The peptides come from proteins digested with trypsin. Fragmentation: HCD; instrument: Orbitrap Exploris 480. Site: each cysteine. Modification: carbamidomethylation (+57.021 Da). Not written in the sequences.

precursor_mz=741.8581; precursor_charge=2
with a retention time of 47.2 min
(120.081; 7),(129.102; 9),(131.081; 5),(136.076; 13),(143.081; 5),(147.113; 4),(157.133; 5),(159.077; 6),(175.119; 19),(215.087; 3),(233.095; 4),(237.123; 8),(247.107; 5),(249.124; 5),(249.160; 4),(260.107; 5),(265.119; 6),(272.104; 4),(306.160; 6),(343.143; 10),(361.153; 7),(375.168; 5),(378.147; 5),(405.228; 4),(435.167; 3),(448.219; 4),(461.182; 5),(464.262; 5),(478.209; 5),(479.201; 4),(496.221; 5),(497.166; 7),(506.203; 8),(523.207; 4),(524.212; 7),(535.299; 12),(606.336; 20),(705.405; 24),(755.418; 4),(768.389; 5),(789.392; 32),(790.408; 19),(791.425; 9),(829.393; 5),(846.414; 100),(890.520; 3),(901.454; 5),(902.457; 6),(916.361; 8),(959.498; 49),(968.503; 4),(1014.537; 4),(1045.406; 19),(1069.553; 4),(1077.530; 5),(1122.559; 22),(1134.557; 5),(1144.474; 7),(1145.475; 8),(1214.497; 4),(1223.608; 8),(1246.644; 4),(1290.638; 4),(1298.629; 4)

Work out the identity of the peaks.
175.119 -> y1, 306.160 -> y2, 405.228 -> y3, 789.392 -> y7, 846.414 -> y8, 959.498 -> y9, 1122.559 -> y10, 1223.608 -> y11, 260.107 -> b3, 361.153 -> b4, 524.212 -> b5, 829.393 -> y8-NH3, 343.143 -> b4-H2O, 506.203 -> b5-H2O, 496.221 -> a5, 131.081 -> internal-SA-CO, 159.077 -> internal-SA, 215.087 -> internal-MT-H2O, 233.095 -> internal-MT, 237.123 -> internal-TY-CO, 247.107 -> internal-TY-H2O, 265.119 -> internal-TY, 136.076 -> imm. Y

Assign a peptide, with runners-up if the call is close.
  AGMTYIGPSAEVMR (very high, 99%)